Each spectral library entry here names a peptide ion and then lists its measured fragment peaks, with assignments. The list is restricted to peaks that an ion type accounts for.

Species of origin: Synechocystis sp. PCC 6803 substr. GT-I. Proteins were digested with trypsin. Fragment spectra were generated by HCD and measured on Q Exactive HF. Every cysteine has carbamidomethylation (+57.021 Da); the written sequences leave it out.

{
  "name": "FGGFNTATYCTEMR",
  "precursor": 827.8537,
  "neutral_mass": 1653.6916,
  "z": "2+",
  "peaks": [[120.081, 51, "imm F"], [136.076, 1, "imm Y"], [175.119, 17, "y1"], [177.102, 16, "a2"], [188.103, 2, "int(NT-CO)"], [198.088, 2, "int(NT-H2O)"], [205.098, 32, "b2"], [216.098, 8, "int(NT)"], [234.124, 5, "a3"], [262.119, 61, "b3"], [287.136, 1, "int(NTA)"], [306.160, 21, "y2"], [319.141, 5, "int(GFN)"], [376.163, 8, "int(GGFN)"], [381.193, 36, "a4"], [409.187, 5, "b4"], [420.188, 2, "int(GFNT)"], [435.203, 9, "y3"], [495.235, 2, "a5"], [506.204, 8, "b5-NH3"], [523.231, 6, "b5"], [536.251, 14, "y4"], [557.736, 3, "y9-H2O++"], [606.269, 7, "b6-H2O"], [607.256, 5, "b6-NH3"], [614.759, 6, "y10-H2O++"], [624.277, 3, "b6"], [677.304, 3, "b7-H2O"], [688.294, 2, "y11-H2O++"], [688.793, 2, "y11-H2O++ 13C"], [696.280, 32, "y5"], [716.801, 1, "y12-H2O++"], [717.301, 2, "y12-NH3++"], [745.807, 2, "y13-NH3++"], [819.346, 3, "parent-NH3++"], [859.344, 53, "y6"], [960.392, 100, "y7"], [1013.418, 8, "y8-H2O"], [1031.429, 94, "y8"], [1114.469, 10, "y9-H2O"], [1132.478, 58, "y9"], [1228.508, 10, "y10-H2O"], [1229.500, 14, "y10-NH3"], [1246.520, 56, "y10"], [1393.587, 5, "y11"], [1450.608, 2, "y12"], [1507.633, 6, "y13"]]
}
Assignment confidence: 0.99

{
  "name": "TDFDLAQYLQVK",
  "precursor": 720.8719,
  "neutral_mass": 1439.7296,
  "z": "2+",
  "peaks": [[101.071, 17, "imm Q"], [120.081, 100, "imm F"], [129.102, 9, "y1-H2O"], [130.086, 11, "y1-NH3"], [136.076, 6, "imm Y"], [147.113, 25, "y1"], [185.129, 3, "int(LA)"], [189.087, 32, "a2"], [199.072, 3, "b2-H2O"], [200.103, 7, "int(AQ)"], [201.124, 7, "int(DL-CO)"], [217.082, 92, "b2"], [228.135, 3, "int(QV)"], [229.118, 9, "int(DL)"], [235.108, 15, "int(DF-CO)"], [242.150, 8, "int(LQ)"], [246.181, 23, "y2"], [263.103, 34, "int(DF)"], [277.155, 3, "int(YL)"], [292.129, 4, "int(QY)"], [300.155, 5, "int(DLA)"], [313.187, 4, "int(LAQ)"], [341.218, 3, "int(LQV)"], [346.140, 7, "b3-H2O"], [356.229, 16, "y3-H2O"], [357.213, 16, "y3-NH3"], [363.166, 11, "int(AQY)"], [364.150, 13, "b3"], [374.240, 26, "y3"], [376.186, 11, "int(FDL)"], [378.129, 19, "int(DFD)"], [405.213, 15, "int(QYL)"], [428.213, 3, "int(DLAQ)"], [447.224, 4, "int(FDLA)"], [461.167, 15, "b4-H2O"], [476.250, 9, "int(LAQY)"], [479.177, 46, "b4"], [487.324, 33, "y4"], [491.213, 4, "int(DFDL)"], [504.281, 4, "int(YLQV)"], [533.273, 4, "int(QYLQ)"], [564.267, 9, "a5"], [574.250, 7, "b5-H2O"], [592.262, 13, "b5"], [645.286, 5, "b6-H2O"], [650.387, 42, "y5"], [663.299, 7, "b6"], [761.420, 19, "y6-NH3"], [778.446, 46, "y6"], [832.462, 6, "y7-NH3"], [849.483, 99, "y7"], [954.420, 3, "b8"], [962.567, 35, "y8"], [1060.570, 3, "y9-NH3"], [1077.594, 40, "y9"], [1224.663, 20, "y10"]]
}
Assignment confidence: 0.99

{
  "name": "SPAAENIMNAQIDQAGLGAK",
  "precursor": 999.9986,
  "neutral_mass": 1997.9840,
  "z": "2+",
  "peaks": [[141.102, 2, "int(PA-CO)"], [147.113, 8, "y1"], [157.097, 14, "a2"], [169.097, 8, "int(PA)"], [185.092, 17, "b2"], [200.140, 2, "y2-H2O"], [201.087, 2, "int(AE)"], [201.123, 5, "y2-NH3"], [218.150, 5, "y2"], [228.134, 5, "a3"], [238.119, 14, "b3-H2O"], [240.134, 11, "int(PAA)"], [244.093, 5, "int(EN)"], [256.129, 43, "b3"], [275.171, 27, "y3"], [299.172, 10, "a4"], [309.156, 5, "b4-H2O"], [315.130, 9, "int(AEN)"], [327.166, 31, "b4"], [357.177, 5, "int(ENI)"], [369.177, 20, "int(PAAE)"], [388.256, 6, "y4"], [428.214, 11, "a5"], [438.199, 11, "b5-H2O"], [445.277, 31, "y5"], [456.209, 28, "b5"], [483.220, 8, "int(PAAEN)"], [516.315, 20, "y6"], [542.256, 5, "a6"], [552.241, 10, "b6-H2O"], [553.225, 22, "b6-NH3"], [570.252, 37, "b6"], [596.305, 9, "int(PAAENI)"], [627.346, 8, "y7-NH3"], [644.372, 25, "y7"], [655.341, 14, "a7"], [665.323, 7, "b7-H2O"], [666.308, 17, "b7-NH3"], [683.336, 40, "b7"], [759.400, 38, "y8"], [796.367, 2, "b8-H2O"], [797.350, 5, "b8-NH3"], [814.375, 10, "b8"], [872.484, 29, "y9"], [911.393, 4, "b9-NH3"], [928.421, 6, "b9"], [956.491, 2, "y19++"], [956.984, 4, "y19++ 13C"], [982.434, 6, "b10-NH3"], [983.525, 8, "y10-NH3"], [991.489, 10, "parent-NH3++"], [1071.579, 41, "y11"], [1110.491, 5, "b11-NH3"], [1127.517, 5, "b11"], [1168.595, 4, "y12-NH3"], [1169.596, 5, "y12-NH3 13C"], [1185.623, 58, "y12"], [1240.602, 4, "b12"], [1298.664, 2, "y13-H2O"], [1299.639, 10, "y13-NH3"], [1316.664, 100, "y13"], [1429.746, 23, "y14"], [1526.763, 4, "y15-NH3"], [1543.791, 29, "y15"], [1672.834, 21, "y16"], [1743.875, 9, "y17"], [1814.896, 6, "y18"]]
}
Assignment confidence: 0.99

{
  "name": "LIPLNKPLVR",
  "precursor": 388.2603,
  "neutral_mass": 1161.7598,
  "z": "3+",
  "peaks": [[86.097, 100, "imm L/I"], [175.119, 9, "y1"], [183.149, 39, "int(IP-CO)"], [199.181, 73, "a2"], [211.144, 18, "int(IP)"], [227.176, 15, "b2"], [228.134, 3, "int(LN)"], [242.666, 7, "y4++"], [243.145, 10, "int(NK)"], [274.187, 6, "y2"], [306.713, 3, "y5++"], [312.871, 40, "y8+++"], [325.187, 9, "int(PLN)"], [355.221, 1, "y6-NH3++"], [356.229, 2, "int(LNK)"], [363.734, 11, "y6++"], [411.763, 1, "y7-NH3++"], [420.277, 20, "y7++"], [453.282, 4, "int(PLNK)"], [460.290, 6, "y8-NH3++"], [467.296, 3, "y4-NH3"], [468.803, 51, "y8++"], [484.324, 55, "y4"], [612.420, 11, "y5"], [709.437, 4, "y6-NH3"], [726.462, 41, "y6"], [822.517, 2, "y7-NH3"], [839.546, 11, "y7"]]
}
Assignment confidence: 0.99

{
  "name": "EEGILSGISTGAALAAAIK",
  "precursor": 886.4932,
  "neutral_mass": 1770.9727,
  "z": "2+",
  "peaks": [[129.103, 6, "y1-H2O"], [130.086, 4, "y1-NH3"], [143.118, 21, "int(GI-CO)"], [147.113, 10, "y1"], [157.134, 5, "int(AL-CO)"], [171.113, 5, "int(GI)"], [185.129, 4, "int(AL)"], [199.181, 11, "int(IL-CO)"], [200.103, 5, "int(GAA)"], [201.124, 9, "int(LS)"], [227.175, 14, "int(IL)"], [231.098, 6, "a2"], [241.082, 19, "b2-H2O"], [258.145, 6, "int(LSG)"], [259.093, 12, "b2"], [260.197, 6, "y2"], [284.197, 4, "int(GIL)"], [298.104, 20, "b3-H2O"], [300.155, 12, "int(EGI)"], [316.114, 54, "b3"], [331.234, 9, "y3"], [371.229, 6, "int(GILS)"], [401.203, 30, "a4"], [402.271, 13, "y4"], [411.188, 36, "b4-H2O"], [413.240, 6, "int(EGIL)"], [429.198, 29, "b4"], [473.309, 16, "y5"], [514.289, 10, "a5"], [524.273, 13, "b5-H2O"], [542.283, 7, "b5"], [586.392, 11, "y6"], [611.304, 9, "b6-H2O"], [657.429, 13, "y7"], [658.341, 6, "a7"], [668.325, 7, "b7-H2O"], [686.335, 12, "b7"], [728.465, 5, "y8"], [771.427, 5, "a8"], [785.490, 24, "y9"], [799.421, 5, "b8"], [973.568, 100, "y11"], [1086.653, 21, "y12"], [1143.674, 63, "y13"], [1212.702, 5, "y14-H2O"], [1230.706, 100, "y14"], [1343.792, 62, "y15"]]
}
Assignment confidence: 0.99